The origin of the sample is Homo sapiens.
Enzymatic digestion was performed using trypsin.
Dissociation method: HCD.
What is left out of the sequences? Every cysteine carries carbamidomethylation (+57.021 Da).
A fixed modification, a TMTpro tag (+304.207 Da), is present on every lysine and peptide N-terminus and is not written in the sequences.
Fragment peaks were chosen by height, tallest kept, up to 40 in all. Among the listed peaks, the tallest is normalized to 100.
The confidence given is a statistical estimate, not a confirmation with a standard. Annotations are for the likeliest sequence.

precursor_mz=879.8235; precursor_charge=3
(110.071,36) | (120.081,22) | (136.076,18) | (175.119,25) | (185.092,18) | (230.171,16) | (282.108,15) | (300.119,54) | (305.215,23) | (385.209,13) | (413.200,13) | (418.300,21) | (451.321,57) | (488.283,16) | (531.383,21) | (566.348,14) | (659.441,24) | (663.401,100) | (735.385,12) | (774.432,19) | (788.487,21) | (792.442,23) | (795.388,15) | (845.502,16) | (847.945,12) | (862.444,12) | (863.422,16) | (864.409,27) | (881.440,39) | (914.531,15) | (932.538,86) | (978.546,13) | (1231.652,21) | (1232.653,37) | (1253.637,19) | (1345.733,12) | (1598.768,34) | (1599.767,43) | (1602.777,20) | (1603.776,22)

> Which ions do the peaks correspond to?
451.32 y1, 566.35 y2, 663.40 y3, 792.44 y4, 978.55 y6, 418.30 b1, 531.38 b2, 659.44 b3, 788.49 b4, 845.50 b5, 932.54 b6, 1231.65 b9, 774.43 y4-H2O, 914.53 b6-H2O, 185.09 internal-SP, 282.11 internal-PSD-H2O, 300.12 internal-PSD, 305.22 cleaved tag

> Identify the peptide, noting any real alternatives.
  LLQEGSPSDITTLSVEPDK: 99%

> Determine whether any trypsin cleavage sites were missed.
None were missed.

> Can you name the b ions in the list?
b1, b2, b3, b4, b5, b6 and b9.